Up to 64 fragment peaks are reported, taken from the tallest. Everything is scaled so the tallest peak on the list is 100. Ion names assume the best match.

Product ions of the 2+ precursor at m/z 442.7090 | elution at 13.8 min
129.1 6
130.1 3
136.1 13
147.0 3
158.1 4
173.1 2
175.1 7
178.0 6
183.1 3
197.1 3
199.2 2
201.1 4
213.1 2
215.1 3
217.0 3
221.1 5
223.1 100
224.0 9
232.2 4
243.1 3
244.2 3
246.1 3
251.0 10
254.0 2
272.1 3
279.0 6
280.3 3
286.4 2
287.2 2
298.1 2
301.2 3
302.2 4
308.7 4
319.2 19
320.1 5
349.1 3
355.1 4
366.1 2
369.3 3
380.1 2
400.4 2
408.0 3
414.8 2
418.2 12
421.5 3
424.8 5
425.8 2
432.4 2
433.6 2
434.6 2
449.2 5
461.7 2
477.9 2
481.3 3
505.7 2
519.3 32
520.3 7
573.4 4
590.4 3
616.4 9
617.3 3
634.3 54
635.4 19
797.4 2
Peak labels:
* 223.1 = a2
* 634.3 = y6
* 519.3 = y5
* 319.2 = y3
* 635.4 = y6 iso1
* 136.1 = imm. Y
* 418.2 = y4
* 251.0 = b2
* 616.4 = y6-H2O
* 520.3 = y5 iso1
* 175.1 = y1
* 449.2 = b4-H2O
* 302.2 = y3-NH3
* 232.2 = y2
* 158.1 = y1-NH3
* 215.1 = y2-NH3
* 797.4 = y7
* 366.1 = b3
Top hit: SYDTVSGR
P(correct): 0.99
Share of listed intensity explained: 68%
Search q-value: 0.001
Protein match: Erythrocyte membrane protein band 4.1 like 3 (Epb41l3, A0A5F8MPE1)
Species: Mus musculus
Measured neutral mass: 883.403 Da

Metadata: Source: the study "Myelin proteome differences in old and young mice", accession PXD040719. The sample is from Mus musculus. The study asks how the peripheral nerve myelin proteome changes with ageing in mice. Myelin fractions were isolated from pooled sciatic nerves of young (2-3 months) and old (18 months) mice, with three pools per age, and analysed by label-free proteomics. Sample details: strain: C57BL/6J; material: sciatic nerve myelin fraction (pooled nerves); extract: myelin isolated by sucrose gradient ultracentrifugation. Proteins were digested with trypsin. MS/MS on Orbitrap Fusion Lumos, fragmentation by HCD. Fragment m/z values are accurate only to about 0.5.